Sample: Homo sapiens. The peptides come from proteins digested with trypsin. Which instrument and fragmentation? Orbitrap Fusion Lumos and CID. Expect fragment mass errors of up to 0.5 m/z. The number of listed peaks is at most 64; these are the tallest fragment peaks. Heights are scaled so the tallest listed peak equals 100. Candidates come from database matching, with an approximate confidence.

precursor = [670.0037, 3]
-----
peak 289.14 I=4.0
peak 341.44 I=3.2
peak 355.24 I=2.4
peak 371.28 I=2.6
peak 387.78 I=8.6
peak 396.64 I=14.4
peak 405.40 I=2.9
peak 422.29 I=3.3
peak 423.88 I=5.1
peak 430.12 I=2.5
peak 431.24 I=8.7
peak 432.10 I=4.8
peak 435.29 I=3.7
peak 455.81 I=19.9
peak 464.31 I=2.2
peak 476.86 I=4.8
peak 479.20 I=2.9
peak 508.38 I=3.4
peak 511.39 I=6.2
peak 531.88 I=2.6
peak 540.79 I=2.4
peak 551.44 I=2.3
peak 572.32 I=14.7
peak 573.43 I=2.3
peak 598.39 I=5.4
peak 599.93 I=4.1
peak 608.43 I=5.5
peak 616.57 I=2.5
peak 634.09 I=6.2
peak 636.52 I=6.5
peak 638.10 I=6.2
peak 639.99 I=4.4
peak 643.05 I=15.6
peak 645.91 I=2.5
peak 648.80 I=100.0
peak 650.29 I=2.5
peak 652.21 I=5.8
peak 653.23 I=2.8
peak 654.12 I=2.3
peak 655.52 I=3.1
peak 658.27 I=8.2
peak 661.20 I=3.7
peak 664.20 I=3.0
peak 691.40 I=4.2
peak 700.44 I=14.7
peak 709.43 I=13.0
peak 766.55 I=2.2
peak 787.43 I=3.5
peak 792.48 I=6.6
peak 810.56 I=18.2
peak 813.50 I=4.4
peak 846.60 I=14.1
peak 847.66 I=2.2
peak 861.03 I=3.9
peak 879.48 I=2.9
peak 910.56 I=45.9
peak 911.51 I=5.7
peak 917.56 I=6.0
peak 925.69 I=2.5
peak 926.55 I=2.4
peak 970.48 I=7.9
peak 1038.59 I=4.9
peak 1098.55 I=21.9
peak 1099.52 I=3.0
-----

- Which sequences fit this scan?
  [+229.1629]-SFSGTTC[+57.0215]QPIQHM[+15.9949]LR
Certainty: 99%

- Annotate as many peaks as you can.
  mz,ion
435.29,y3
572.32,y4
700.44,y5
813.50,y6
910.56,y7
455.81,y7++
1038.59,y8
599.93,y9++
846.60,y14++
464.31,b2
551.44,b3
608.43,b4
709.43,b5
810.56,b6
970.48,b7
1098.55,b8
787.43,b12++
861.03,b13++
917.56,b14++
691.40,b5-H2O
792.48,b6-H2O
573.43,y4 iso1
911.51,y7 iso1
1099.52,b8 iso1

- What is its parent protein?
  Protein virilizer homolog (VIRMA, Q69YN4), residues 1164 to 1178.

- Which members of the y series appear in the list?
  y3, y4, y5, y6, y7, y8, y9 and y14.

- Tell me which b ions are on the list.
  b2, b3, b4, b5, b6, b7, b8, b12, b13 and b14.